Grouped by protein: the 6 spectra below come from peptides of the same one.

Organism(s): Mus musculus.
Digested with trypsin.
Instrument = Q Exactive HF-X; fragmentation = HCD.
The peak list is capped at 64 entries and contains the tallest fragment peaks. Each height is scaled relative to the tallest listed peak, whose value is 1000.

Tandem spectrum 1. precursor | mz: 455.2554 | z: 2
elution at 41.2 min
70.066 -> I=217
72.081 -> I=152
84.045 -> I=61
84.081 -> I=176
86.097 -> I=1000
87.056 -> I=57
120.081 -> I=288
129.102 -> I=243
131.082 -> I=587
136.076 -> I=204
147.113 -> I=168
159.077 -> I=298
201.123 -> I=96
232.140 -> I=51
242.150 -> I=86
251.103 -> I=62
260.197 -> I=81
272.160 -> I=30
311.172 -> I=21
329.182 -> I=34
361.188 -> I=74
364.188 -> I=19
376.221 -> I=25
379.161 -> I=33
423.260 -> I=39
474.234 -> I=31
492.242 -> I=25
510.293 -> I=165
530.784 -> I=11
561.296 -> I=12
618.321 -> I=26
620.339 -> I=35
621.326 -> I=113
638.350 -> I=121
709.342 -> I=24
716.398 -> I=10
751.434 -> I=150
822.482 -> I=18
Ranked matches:
- SALQSYLK - 99%
Labelled peaks:
m/z 84.045: imm Q-NH3
m/z 84.081: imm K-NH3
m/z 86.097: imm L/I
m/z 129.102: y1-H2O
m/z 131.082: a2
m/z 136.076: imm Y
m/z 147.113: y1
m/z 159.077: b2
m/z 242.150: internal LQ
m/z 251.103: internal SY
m/z 260.197: y2
m/z 272.160: b3
m/z 311.172: internal LQS-H2O
m/z 329.182: internal LQS
m/z 364.188: internal SYL
m/z 376.221: y6++
m/z 379.161: internal QSY
m/z 423.260: y3
m/z 492.242: internal LQSY
m/z 510.293: y4
m/z 620.339: y5-H2O
m/z 621.326: y5-NH3
m/z 638.350: y5
m/z 751.434: y6

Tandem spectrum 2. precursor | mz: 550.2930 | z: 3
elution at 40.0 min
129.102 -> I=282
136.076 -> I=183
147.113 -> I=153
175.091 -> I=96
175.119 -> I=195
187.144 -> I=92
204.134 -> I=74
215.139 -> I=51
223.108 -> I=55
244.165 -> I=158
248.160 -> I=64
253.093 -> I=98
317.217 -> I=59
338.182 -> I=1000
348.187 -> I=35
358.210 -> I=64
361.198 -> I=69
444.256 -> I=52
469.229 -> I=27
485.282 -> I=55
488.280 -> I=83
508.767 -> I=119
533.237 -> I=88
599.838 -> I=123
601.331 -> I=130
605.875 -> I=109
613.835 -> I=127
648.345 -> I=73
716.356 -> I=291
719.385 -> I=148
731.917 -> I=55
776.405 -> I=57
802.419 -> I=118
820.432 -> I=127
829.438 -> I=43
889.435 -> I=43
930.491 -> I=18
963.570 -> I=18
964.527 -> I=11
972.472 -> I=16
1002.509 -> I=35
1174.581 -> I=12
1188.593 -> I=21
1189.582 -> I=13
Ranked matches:
- NRLTYATIDGSVNPK - 99%
Labelled peaks:
m/z 129.102: y1-H2O
m/z 136.076: imm Y
m/z 147.113: y1
m/z 244.165: y2
m/z 358.210: y3
m/z 485.282: b4
m/z 601.331: y6
m/z 648.345: b5
m/z 716.356: y7
m/z 719.385: b6
m/z 802.419: b7-H2O
m/z 820.432: b7
m/z 829.438: y8
m/z 930.491: y9
m/z 1174.581: b11-H2O

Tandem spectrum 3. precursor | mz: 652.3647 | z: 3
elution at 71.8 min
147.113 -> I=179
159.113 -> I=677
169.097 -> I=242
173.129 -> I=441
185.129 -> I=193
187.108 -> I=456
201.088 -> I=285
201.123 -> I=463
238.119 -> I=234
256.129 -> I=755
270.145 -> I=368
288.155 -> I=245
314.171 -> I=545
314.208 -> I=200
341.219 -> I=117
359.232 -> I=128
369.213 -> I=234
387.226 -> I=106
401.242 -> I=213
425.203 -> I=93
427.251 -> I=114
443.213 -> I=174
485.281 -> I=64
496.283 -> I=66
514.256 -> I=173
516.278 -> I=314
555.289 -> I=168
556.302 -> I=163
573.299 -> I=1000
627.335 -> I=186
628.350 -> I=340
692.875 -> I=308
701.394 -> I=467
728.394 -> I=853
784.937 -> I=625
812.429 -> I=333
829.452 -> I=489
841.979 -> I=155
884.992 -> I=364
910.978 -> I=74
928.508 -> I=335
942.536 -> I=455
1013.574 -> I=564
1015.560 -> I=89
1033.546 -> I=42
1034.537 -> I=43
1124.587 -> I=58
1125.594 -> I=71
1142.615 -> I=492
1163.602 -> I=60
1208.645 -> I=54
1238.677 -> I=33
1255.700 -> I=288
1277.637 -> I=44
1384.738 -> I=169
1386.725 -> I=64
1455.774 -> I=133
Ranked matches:
- VSSLLAELEAIQKGPGSQK - 99%
Labelled peaks:
m/z 147.113: y1
m/z 159.113: a2
m/z 169.097: b2-H2O
m/z 173.129: internal SL-CO
m/z 185.129: internal LA
m/z 187.108: b2
m/z 201.088: internal AE
m/z 201.123: internal SL
m/z 256.129: b3-H2O
m/z 270.145: internal SSL-H2O
m/z 288.155: internal SSL
m/z 314.171: internal LAE
m/z 314.208: internal SLL
m/z 369.213: b4-H2O
m/z 387.226: b4
m/z 401.242: internal SSLL
m/z 443.213: internal AELE
m/z 516.278: y5
m/z 555.289: y6-H2O
m/z 573.299: y6
m/z 628.350: y12++
m/z 692.875: y13++
m/z 701.394: y7
m/z 728.394: y14++
m/z 784.937: y15++
m/z 812.429: y8-NH3
m/z 829.452: y8
m/z 884.992: y17++
m/z 928.508: y18++
m/z 942.536: y9
m/z 1013.574: y10
m/z 1125.594: y11-NH3
m/z 1142.615: y11
m/z 1238.677: y12-NH3
m/z 1255.700: y12
m/z 1384.738: y13
m/z 1455.774: y14

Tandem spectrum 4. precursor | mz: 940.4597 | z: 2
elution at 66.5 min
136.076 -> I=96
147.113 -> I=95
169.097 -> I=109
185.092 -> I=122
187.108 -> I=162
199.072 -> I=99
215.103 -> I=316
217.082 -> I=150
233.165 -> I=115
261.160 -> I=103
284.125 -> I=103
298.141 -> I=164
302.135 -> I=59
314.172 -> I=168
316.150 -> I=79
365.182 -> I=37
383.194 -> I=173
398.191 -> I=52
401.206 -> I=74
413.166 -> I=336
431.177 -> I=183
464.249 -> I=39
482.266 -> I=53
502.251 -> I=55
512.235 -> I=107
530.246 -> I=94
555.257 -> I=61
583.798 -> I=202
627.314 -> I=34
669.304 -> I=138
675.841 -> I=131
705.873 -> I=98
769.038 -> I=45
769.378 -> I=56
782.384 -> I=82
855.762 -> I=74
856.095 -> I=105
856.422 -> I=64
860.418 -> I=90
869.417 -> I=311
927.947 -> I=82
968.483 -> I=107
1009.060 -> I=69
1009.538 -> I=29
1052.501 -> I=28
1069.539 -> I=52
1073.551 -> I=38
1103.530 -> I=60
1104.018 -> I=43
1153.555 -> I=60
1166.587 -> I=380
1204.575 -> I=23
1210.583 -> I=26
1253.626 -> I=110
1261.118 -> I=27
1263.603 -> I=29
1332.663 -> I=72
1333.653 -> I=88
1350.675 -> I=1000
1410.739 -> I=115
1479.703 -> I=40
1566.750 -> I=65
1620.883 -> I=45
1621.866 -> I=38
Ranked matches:
- VDVSEPSPTVSLNGTCFK - 99%
Labelled peaks:
m/z 147.113: y1
m/z 185.092: internal PS
m/z 187.108: a2
m/z 199.072: internal SE-H2O
m/z 215.103: b2
m/z 217.082: internal SE
m/z 284.125: internal DVS-H2O
m/z 298.141: internal VSE-H2O
m/z 302.135: internal DVS
m/z 314.172: b3
m/z 316.150: internal VSE
m/z 383.194: b4-H2O
m/z 401.206: b4
m/z 431.177: internal DVSE
m/z 502.251: a5
m/z 512.235: b5-H2O
m/z 530.246: b5
m/z 555.257: y5
m/z 583.798: y11++
m/z 627.314: y12++
m/z 669.304: y6
m/z 675.841: y13++
m/z 782.384: y7
m/z 869.417: y8
m/z 968.483: y9
m/z 1052.501: y10-NH3
m/z 1069.539: y10
m/z 1166.587: y11
m/z 1253.626: y12
m/z 1332.663: y13-H2O
m/z 1333.653: y13-NH3
m/z 1350.675: y13
m/z 1566.750: y15

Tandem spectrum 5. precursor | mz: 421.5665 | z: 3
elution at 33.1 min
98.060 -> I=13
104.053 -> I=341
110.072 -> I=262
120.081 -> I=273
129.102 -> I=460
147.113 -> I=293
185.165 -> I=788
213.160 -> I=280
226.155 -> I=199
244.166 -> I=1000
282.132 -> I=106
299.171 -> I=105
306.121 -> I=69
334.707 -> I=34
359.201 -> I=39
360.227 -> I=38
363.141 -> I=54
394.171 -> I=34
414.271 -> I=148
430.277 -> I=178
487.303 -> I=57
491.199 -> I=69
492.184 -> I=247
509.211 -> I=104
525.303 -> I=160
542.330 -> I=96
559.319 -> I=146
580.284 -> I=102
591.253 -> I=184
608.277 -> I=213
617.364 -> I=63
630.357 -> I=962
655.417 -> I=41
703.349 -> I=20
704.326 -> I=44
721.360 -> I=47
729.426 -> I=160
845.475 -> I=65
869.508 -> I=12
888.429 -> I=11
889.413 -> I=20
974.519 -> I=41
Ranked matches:
- QGHGEVLQGIPK - 99%
Labelled peaks:
m/z 110.072: imm H
m/z 129.102: y1-H2O
m/z 147.113: y1
m/z 226.155: y2-H2O
m/z 244.166: y2
m/z 299.171: internal LQG
m/z 306.121: b3-NH3
m/z 363.141: b4-NH3
m/z 414.271: y4
m/z 491.199: b5-H2O
m/z 492.184: b5-NH3
m/z 509.211: b5
m/z 525.303: y5-NH3
m/z 542.330: y5
m/z 580.284: a6
m/z 591.253: b6-NH3
m/z 608.277: b6
m/z 655.417: y6
m/z 703.349: b7-H2O
m/z 721.360: b7
m/z 888.429: b9-H2O
m/z 889.413: b9-NH3
Likely also present: IVAEAIAR (2+, m/z 421.76): b2 213.160, y4 430.277, y5 559.319, y6 630.357, y7 729.426

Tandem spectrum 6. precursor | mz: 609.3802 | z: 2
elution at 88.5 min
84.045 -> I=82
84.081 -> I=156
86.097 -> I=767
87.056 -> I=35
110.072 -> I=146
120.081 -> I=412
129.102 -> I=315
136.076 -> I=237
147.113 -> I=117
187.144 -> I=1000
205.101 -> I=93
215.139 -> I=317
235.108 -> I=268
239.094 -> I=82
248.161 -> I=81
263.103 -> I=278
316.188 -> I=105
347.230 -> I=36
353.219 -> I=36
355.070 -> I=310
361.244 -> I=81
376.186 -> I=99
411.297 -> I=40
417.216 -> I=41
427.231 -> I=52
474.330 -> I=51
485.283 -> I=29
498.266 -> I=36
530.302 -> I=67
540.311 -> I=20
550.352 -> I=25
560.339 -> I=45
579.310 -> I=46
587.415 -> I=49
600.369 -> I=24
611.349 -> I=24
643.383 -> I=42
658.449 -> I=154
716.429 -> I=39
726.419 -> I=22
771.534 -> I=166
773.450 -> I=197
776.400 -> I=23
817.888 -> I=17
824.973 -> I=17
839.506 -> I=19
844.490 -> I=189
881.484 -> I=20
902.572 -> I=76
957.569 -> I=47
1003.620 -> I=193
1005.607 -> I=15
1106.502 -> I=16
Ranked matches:
- TLTMIALILTK - 99%
Labelled peaks:
m/z 84.081: imm K-NH3
m/z 86.097: imm L/I
m/z 129.102: y1-H2O
m/z 147.113: y1
m/z 187.144: a2
m/z 215.139: b2
m/z 248.161: y2
m/z 316.188: b3
m/z 361.244: y3
m/z 411.297: internal IALI
m/z 417.216: internal TMIA
m/z 474.330: y4
m/z 587.415: y5
m/z 600.369: parent-H2O++
m/z 658.449: y6
m/z 726.419: b7-H2O
m/z 771.534: y7
m/z 839.506: b8-H2O
m/z 902.572: y8
m/z 1003.620: y9
Likely also present: DFLAGGVAAAISK (2+, m/z 610.34): b2 263.103, y3 347.230, b3 376.186, y6 560.339, y8 716.429, y9 773.450, y10 844.490, y11 957.569

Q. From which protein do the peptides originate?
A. Transcription termination factor 2 (Ttf2, Q5NC05).

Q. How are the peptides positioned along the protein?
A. QGHGEVLQGIPK (217-228), TLTMIALILTK (579-589), SALQSYLK (840-847), VDVSEPSPTVSLNGTCFK (939-956), VSSLLAELEAIQKGPGSQK (969-987), NRLTYATIDGSVNPK (1008-1022).

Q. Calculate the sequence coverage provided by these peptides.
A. 7% of the sequence (83 out of 1138 residues).